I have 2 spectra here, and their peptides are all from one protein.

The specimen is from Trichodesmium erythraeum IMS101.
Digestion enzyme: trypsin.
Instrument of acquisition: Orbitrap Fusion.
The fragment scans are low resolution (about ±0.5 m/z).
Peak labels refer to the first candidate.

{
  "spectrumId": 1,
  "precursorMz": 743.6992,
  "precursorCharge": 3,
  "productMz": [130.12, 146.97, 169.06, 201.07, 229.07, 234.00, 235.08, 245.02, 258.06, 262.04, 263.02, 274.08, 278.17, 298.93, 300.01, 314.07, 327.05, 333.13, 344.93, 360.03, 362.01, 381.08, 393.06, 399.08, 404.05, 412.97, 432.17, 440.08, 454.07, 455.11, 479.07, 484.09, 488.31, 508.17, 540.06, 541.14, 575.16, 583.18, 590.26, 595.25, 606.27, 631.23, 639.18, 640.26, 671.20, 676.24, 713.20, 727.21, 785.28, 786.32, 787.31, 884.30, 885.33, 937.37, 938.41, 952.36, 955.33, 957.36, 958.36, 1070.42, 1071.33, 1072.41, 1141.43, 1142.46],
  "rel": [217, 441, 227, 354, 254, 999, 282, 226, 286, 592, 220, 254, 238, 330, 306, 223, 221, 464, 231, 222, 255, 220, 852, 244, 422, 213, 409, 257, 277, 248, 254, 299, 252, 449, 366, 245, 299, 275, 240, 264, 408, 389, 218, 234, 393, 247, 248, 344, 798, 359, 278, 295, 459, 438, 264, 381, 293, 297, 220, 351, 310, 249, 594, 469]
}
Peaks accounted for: y1 = 146.97; y3 = 393.06; y4 = 508.17; y5 = 671.20; y6 = 785.28; y7 = 884.30; y8 = 955.33; y9 = 1070.42; y10 = 1141.43; b2 = 262.04; b3 = 333.13; b4 = 404.05; b6 = 631.23; b9(2+) = 488.31; y2-NH3 = 229.07; b2-NH3 = 245.02; b9-H2O = 957.36; a2 = 234.00; y6 M+1 = 786.32; y10 M+1 = 1142.46
Sequences that fit:
1) NFAANIDQTLADAVNYDFVK (confidence 0.99)

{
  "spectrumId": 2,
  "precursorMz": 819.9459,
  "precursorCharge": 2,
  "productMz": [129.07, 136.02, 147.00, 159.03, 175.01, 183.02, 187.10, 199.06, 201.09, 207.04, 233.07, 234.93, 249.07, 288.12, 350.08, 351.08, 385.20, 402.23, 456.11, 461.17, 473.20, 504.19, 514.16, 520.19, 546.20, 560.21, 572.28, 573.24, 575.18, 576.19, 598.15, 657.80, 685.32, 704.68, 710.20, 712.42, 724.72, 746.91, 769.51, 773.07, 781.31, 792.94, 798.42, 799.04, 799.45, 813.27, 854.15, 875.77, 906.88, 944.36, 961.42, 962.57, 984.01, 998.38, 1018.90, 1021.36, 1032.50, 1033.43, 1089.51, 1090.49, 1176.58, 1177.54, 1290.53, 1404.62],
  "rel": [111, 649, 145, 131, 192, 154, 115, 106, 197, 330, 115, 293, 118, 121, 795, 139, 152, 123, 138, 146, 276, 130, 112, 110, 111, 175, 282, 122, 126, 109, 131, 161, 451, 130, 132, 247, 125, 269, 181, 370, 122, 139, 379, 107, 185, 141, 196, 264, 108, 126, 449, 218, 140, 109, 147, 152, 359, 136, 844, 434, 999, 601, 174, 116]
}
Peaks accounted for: y1 = 175.01; y2 = 288.12; y3 = 402.23; y4 = 473.20; y5 = 572.28; y6 = 685.32; y7 = 798.42; y8 = 961.42; y9 = 1032.50; y10 = 1089.51; y11 = 1176.58; y13 = 1404.62; b2 = 234.93; b3 = 350.08; y3-NH3 = 385.20; y4-NH3 = 456.11; a2 = 207.04; a8 = 813.27; b3 M+1 = 351.08; y5 M+1 = 573.24; y8 M+1 = 962.57; y9 M+1 = 1033.43; y10 M+1 = 1090.49; y11 M+1 = 1177.54
Sequences that fit:
1) YADLSGAYLIVANLR (confidence 0.99)

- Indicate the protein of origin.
  Pentapeptide repeat (Tery_0271, Q119S0).

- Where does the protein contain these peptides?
  NFAANIDQTLADAVNYDFVK (358-377), YADLSGAYLIVANLR (839-853).

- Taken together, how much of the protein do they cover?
  The peptides include 35 of the 1033 residues of the protein (3%).